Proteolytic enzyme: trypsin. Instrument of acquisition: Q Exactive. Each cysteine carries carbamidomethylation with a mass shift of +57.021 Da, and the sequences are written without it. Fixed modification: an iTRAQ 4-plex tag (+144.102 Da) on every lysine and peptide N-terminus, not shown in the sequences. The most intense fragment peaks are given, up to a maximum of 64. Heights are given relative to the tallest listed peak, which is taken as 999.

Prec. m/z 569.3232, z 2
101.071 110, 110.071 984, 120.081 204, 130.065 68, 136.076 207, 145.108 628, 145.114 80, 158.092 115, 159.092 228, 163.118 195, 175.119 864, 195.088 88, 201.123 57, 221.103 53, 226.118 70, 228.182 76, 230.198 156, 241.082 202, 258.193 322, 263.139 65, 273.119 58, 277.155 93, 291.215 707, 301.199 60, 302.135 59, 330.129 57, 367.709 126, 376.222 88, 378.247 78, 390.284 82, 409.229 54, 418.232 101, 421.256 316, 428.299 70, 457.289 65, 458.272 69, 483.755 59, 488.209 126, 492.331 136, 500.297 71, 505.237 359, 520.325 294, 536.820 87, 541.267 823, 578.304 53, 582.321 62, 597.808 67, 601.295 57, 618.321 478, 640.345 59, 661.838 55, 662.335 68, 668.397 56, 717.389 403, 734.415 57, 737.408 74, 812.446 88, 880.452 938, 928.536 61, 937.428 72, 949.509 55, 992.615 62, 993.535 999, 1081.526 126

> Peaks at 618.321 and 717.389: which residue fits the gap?
A residue mass of 99.068, that of valine (V), matches the observed gap of 99.068.

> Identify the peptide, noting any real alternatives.
LYVIGTGDR - 0.99

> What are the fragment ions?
{"880.452": "y8", "175.119": "y1", "145.108": "whole tag", "618.321": "y6", "717.389": "y7", "505.237": "y5", "258.193": "b1", "421.256": "b2", "520.325": "b3", "136.076": "immonium Y", "230.198": "a1", "492.331": "a3", "488.209": "y5-NH3", "158.092": "y1-NH3", "376.222": "int YVI", "273.119": "y2-NH3", "601.295": "y6-NH3"}

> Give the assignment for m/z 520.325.
Assignment for m/z 520.325: b3, i.e. the first 3 residues (LYV), charge 1+.